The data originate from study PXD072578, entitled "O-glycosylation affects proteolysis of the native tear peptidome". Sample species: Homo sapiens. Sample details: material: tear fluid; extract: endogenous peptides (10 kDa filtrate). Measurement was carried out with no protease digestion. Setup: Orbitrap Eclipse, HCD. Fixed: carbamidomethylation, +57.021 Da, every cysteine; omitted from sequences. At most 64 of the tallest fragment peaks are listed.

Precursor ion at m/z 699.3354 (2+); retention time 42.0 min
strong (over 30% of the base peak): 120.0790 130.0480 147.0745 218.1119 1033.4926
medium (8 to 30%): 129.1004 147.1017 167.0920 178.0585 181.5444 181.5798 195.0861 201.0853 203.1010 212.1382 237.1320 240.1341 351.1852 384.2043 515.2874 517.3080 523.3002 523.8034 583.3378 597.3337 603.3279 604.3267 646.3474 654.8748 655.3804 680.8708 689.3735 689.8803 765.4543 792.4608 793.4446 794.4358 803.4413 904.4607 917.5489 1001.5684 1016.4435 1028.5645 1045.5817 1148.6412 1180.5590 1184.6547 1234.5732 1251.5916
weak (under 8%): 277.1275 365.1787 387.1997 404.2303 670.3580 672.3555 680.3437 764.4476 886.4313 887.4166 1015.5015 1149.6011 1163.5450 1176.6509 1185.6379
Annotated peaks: y1 = 147.07, y2 = 218.11, y3 = 365.18, b3 = 404.23, b4 = 517.31, b5 = 646.35, b8 = 904.46, b9 = 1033.49, b10 = 1180.56, b11 = 1251.59, y1-17 = 130.05, y2-17 = 201.09, b2-17 = 240.13, b3-17 = 387.20, b8-18 = 886.43, b8-17 = 887.42, b9-18 = 1015.50, b9-17 = 1016.44, b10-17 = 1163.55, b11-17 = 1234.57, imm(F) = 120.08
Sequence: KQFIENGSEFAQ (secure, 99%)
Molecular formula: C62H92N16O21; Mass error: -4.3 ppm; Cleavages seen: 7 of 11; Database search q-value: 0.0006; Protein's organism: Homo sapiens; Order taken from the database: K1-F3, N6-S8